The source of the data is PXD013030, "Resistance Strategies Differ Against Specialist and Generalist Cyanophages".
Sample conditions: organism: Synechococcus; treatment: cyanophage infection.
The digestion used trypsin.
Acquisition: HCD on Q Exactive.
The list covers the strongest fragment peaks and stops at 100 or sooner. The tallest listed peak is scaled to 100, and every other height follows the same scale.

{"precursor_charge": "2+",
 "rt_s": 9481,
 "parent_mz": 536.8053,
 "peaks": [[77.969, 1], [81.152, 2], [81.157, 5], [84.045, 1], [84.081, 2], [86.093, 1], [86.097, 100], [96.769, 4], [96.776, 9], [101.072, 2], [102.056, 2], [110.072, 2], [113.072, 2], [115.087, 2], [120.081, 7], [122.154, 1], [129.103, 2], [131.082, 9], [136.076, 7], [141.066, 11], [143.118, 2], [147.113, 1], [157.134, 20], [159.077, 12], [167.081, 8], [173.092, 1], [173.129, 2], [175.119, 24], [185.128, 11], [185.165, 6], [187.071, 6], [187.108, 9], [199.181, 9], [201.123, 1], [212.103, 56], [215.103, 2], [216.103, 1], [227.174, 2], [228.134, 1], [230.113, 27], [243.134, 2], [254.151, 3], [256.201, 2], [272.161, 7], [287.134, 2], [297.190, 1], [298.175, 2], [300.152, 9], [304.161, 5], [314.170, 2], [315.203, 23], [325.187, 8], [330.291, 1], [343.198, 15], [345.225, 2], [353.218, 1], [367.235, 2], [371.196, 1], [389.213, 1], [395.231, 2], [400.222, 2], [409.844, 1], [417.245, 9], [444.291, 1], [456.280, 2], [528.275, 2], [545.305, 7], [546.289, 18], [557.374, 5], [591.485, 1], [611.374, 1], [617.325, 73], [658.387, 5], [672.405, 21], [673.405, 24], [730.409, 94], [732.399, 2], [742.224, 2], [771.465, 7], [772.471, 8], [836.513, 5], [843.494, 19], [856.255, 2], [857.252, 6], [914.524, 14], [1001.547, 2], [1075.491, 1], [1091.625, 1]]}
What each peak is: 175.119 is y1 +R, 304.161 is y2 +E, 417.245 is y3 +L, 617.325 is y5 +EA, 730.409 is y6 +L, 843.494 is y7 +L, 914.524 is y8 +A, 159.077 is b2 +AS, 230.113 is b3 +A, 343.198 is b4 +L, 456.280 is b5 +L, 287.134 is y2-NH3, 400.222 is y3-NH3, 141.066 is b2-H2O, 212.103 is b3-H2O, 325.187 is b4-H2O, 131.082 is a2, 315.203 is a4, 157.134 is int AL-CO, 185.128 is int AL, 199.181 is int LL-CO, 227.174 is int LL, 243.134 is int LE, 254.151 is int SAL-H2O, 272.161 is int SAL, 314.170 is int LEA, 84.045 is imm(E-H2O), 86.097 is imm(L/I), 102.056 is imm(E)
Top hit: ASALLEALER
Reliability: 0.75
Could also be: ASALLAELER [0.25]